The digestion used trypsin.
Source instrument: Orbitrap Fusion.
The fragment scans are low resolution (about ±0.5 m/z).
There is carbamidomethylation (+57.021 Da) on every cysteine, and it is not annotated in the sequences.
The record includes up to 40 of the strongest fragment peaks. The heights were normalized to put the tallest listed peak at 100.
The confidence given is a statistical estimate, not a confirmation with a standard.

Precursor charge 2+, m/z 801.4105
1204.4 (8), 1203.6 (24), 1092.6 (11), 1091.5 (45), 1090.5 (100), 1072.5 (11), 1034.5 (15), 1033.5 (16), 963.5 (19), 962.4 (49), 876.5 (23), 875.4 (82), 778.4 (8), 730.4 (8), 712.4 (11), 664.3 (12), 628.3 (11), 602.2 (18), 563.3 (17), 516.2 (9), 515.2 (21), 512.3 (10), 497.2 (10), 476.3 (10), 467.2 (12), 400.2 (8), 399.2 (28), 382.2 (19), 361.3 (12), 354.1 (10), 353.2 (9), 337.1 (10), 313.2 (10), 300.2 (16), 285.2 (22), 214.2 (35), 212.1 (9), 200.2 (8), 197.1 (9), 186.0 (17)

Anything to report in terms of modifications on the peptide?
None to report.

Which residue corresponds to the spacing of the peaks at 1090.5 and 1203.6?
The gap amounts to 113.1; the matching residue is leucine or isoleucine (L/I) at residue mass 113.1.

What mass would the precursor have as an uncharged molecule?
1600.806 Da, calculated as (m/z − 1.00728) × 2.

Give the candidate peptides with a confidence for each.
VNANIGASPNTSDITK (almost certain)

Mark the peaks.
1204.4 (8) ?, 1203.6 (24) y12, 1092.6 (11) ?, 1091.5 (45) y11 isotope, 1090.5 (100) y11, 1072.5 (11) y11-H2O, 1034.5 (15) ?, 1033.5 (16) y10, 963.5 (19) y9 isotope, 962.4 (49) y9, 876.5 (23) y8 isotope, 875.4 (82) y8, 778.4 (8) y7, 730.4 (8) ?, 712.4 (11) ?, 664.3 (12) y6, 628.3 (11) ?, 602.2 (18) ?, 563.3 (17) y5, 516.2 (9) ?, 515.2 (21) ?, 512.3 (10) b5, 497.2 (10) ?, 476.3 (10) y4, 467.2 (12) ?, 400.2 (8) b4 isotope, 399.2 (28) b4, 382.2 (19) b4-NH3, 361.3 (12) y3, 354.1 (10) ?, 353.2 (9) ?, 337.1 (10) ?, 313.2 (10) ?, 300.2 (16) ?, 285.2 (22) b3, 214.2 (35) b2, 212.1 (9) ?, 200.2 (8) ?, 197.1 (9) b2-NH3, 186.0 (17) a2